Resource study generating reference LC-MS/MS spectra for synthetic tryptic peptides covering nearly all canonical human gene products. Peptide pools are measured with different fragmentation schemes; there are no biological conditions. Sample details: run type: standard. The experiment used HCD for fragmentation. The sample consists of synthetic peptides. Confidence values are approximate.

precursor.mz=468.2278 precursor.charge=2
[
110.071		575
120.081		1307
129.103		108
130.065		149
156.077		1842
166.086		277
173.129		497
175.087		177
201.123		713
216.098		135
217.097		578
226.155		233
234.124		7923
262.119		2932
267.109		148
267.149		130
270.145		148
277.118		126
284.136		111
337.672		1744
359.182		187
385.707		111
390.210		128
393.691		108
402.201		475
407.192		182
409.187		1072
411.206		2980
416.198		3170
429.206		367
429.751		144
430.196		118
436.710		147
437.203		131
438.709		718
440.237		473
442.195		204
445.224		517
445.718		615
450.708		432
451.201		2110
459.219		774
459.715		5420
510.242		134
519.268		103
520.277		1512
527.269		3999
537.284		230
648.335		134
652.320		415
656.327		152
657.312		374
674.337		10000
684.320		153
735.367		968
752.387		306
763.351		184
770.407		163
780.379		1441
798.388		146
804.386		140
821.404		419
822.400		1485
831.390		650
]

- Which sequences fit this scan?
  NFFSRQH - 99%

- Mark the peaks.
  156.077 -> y1+ | 284.136 -> y2+ | 440.237 -> y3+ | 527.269 -> y4+ | 674.337 -> y5+ | 337.672 -> y5++ | 821.404 -> y6+ | 411.206 -> y6++ | 262.119 -> b2+ | 409.187 -> b3+ | 652.320 -> b5+ | 780.379 -> b6+ | 267.109 -> y2-NH3+ | 510.242 -> y4-NH3+ | 656.327 -> y5-H2O+ | 657.312 -> y5-NH3+ | 804.386 -> y6-NH3+ | 402.201 -> y6-H2O++ | 763.351 -> b6-NH3+ | 234.124 -> a2+ | 752.387 -> a6+ | 459.219 -> prec-H2O++ | 459.715 -> prec-NH3++ | 519.268 -> int. FSRQ | 110.071 -> Imm-H | 120.081 -> Imm-F

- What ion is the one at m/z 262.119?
  m/z 262.119 is identified as b2+, representing the first 2 residues (NF), charge 1+.